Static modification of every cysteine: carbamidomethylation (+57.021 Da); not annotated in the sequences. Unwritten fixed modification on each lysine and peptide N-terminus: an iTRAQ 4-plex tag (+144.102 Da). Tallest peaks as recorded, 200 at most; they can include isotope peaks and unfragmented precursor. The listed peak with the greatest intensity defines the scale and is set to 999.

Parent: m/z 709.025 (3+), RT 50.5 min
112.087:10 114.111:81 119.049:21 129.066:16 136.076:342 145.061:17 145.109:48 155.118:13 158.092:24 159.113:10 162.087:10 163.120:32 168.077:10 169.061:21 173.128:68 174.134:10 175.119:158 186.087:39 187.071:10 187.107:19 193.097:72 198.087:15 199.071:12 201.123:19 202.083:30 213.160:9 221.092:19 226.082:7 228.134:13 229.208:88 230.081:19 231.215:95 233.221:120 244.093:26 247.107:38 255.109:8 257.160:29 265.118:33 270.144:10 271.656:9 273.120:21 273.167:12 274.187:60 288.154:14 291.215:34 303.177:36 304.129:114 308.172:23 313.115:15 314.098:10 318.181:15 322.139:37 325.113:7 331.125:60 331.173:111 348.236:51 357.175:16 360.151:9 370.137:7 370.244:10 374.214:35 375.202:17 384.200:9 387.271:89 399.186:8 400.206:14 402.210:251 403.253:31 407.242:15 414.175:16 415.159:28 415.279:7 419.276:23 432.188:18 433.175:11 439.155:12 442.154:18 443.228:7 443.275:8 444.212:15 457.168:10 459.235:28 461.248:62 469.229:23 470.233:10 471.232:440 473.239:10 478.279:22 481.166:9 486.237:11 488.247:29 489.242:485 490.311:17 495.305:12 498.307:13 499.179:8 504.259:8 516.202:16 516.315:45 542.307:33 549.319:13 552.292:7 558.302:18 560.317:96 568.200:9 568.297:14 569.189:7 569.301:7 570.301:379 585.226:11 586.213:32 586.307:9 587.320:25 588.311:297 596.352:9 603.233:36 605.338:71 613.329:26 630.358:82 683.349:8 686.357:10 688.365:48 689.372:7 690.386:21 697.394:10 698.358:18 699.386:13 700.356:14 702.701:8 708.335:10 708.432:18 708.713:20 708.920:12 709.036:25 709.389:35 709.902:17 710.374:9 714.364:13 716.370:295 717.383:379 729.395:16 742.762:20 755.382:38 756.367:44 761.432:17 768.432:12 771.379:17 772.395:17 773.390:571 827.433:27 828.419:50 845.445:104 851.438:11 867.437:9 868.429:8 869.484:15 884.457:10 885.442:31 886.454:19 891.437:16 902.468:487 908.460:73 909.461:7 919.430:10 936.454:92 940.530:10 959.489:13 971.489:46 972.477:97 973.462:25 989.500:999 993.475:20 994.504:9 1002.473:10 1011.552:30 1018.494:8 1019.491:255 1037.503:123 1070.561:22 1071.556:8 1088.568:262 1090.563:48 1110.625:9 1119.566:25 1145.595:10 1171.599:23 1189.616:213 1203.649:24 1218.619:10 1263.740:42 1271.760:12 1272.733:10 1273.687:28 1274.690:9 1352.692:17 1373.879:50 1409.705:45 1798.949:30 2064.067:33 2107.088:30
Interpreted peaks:
imm. R-NH3	112.087
reporter	114.111
imm. Y	136.076
int SG	145.061
whole tag	145.109
y1-NH3	158.092
int SV-CO	159.113
int TV-CO	173.128
int TV-CO isotope	174.134
y1	175.119
int QG	186.087
int SV	187.107
int GY-CO	193.097
int TV	201.123
int SN	202.083
int IV	213.160
int GY	221.092
int NE-H2O	226.082
int VQ	228.134
int NE	244.093
int YT-H2O	247.107
int SGQ-H2O	255.109
y2-NH3	257.160
int YT	265.118
int TVS-H2O	270.144
int SGQ	273.120
y2	274.187
int TVS	288.154
a2	303.177
int GYT-H2O	304.129
int SNE-H2O	313.115
int GYT	322.139
int SNE	331.125
b2	331.173
int NEI	357.175
int SGQS	360.151
y3-NH3	370.244
a3	374.214
b3-H2O	384.200
y3	387.271
b3	402.210
y8-NH3++	443.228
int SNEI	444.212
a4	461.248
b4-H2O	471.232
b4	489.242
y4-H2O	498.307
y4	516.315
a5	560.317
b5-H2O	570.301
y11-H2O++	586.307
b5	588.311
y5-NH3	613.329
y5	630.358
b6-H2O	698.358
y6-NH3	700.356
b6	716.370
y6	717.383
b7-H2O	755.382
b7-NH3	756.367
b7	773.390
y7-H2O	827.433
y7-NH3	828.419
y7	845.445
y8-H2O	884.457
y8-NH3	885.442
y8	902.468
a8	908.460
a8 isotope	909.461
b8-NH3	919.430
b8	936.454
y9-H2O	971.489
y9-NH3	972.477
y9	989.500
b9-H2O	1019.491
b9	1037.503
y10-H2O	1070.561
y10-H2O isotope	1071.556
y10	1088.568
y11-H2O	1171.599
y11	1189.616
y13	1409.705
Peptide call: GEASVQGYTVSGQSNEIVR
Reliability: 99%
Other possibilities: -
Elemental formula: C86[13C]3H145N26[15N]O33
Monoisotopic mass: 2124.0569 Da
Backbone bonds with an ion: 17 of 18
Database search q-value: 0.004
Precursor neutral mass: 2124.053 Da
Cleavage: one end was not made by the enzyme

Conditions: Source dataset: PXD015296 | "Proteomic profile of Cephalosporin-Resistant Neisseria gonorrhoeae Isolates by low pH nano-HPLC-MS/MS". The sample derives from Neisseria gonorrhoeae. Conditions of this sample: material: cells; medium: GC agar; time: 20 h growth; extract: whole-cell lysate, tryptic peptides; itraq channels: reference strain ATCC 49226 (114) and three cephalosporin-resistant clinical isolates (115, 116, 117). Peptides were produced with trypsin as the protease. Spectra from Q Exactive.